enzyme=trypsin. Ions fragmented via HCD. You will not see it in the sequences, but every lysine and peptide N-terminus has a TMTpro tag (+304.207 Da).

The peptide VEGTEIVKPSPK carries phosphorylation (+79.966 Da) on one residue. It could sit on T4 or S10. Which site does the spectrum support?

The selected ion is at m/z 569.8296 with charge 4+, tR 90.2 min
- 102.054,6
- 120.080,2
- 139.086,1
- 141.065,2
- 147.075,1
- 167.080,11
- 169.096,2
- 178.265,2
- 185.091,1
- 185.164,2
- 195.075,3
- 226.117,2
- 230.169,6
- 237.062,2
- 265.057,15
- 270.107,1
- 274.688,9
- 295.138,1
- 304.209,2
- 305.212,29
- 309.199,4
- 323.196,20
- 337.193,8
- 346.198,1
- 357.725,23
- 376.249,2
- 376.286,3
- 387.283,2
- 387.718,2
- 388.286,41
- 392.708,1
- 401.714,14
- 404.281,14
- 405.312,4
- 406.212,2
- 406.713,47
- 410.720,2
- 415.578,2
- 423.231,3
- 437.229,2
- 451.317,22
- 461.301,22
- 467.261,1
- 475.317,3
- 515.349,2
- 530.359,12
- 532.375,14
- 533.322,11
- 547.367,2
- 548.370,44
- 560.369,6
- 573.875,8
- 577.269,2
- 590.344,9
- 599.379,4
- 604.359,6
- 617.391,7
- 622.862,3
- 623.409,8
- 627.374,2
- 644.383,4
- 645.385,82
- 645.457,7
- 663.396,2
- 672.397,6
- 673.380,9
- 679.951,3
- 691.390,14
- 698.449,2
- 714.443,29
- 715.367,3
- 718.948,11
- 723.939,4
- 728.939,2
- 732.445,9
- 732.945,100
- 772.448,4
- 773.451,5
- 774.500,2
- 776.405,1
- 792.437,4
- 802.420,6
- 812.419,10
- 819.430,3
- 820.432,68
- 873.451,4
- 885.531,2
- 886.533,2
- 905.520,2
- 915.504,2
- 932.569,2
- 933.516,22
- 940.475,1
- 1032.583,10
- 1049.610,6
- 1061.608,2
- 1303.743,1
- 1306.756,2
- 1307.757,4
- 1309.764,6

The site is S10: VEGTEIVKPS[Phospho]PK. Putting the modification on S10 matches y4++ at 406.713, b8++ at 732.945 and b5+ at 820.432; putting it on T4 does not.

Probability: 0.99
Ions assigned: 102.054 -> E immonium, 237.062 -> internal-PS[Phospho]-CO, 265.057 -> internal-PS[Phospho], 274.688 -> y2++, 305.212 -> whole tag, 309.199 -> y3-H3PO4++, 357.725 -> y4-H3PO4++, 376.286 -> a1+, 404.281 -> b1+, 406.713 -> y4++, 415.578 -> y5+++, 451.317 -> y1+, 530.359 -> y2-H2O+, 532.375 -> internal-VK, 533.322 -> b2+, 548.370 -> y2+, 573.875 -> y5-H3PO4++, 590.344 -> b3+, 617.391 -> y3-H3PO4+, 622.862 -> y5++, 623.409 -> y6-H3PO4++, 645.457 -> internal-IVK, 663.396 -> y6-H2O++, 672.397 -> y6++, 673.380 -> b4-H2O+, 679.951 -> y7-H3PO4++, 691.390 -> b4+, 714.443 -> y4-H3PO4+, 715.367 -> y3+, 723.939 -> b8-H2O++, 728.939 -> y7++, 732.945 -> b8++, 774.500 -> internal-EIVK, 792.437 -> a5+, 802.420 -> b5-H2O+, 812.419 -> y4+, 820.432 -> b5+, 905.520 -> a6+, 915.504 -> b6-H2O+, 933.516 -> b6+, 1032.583 -> b7+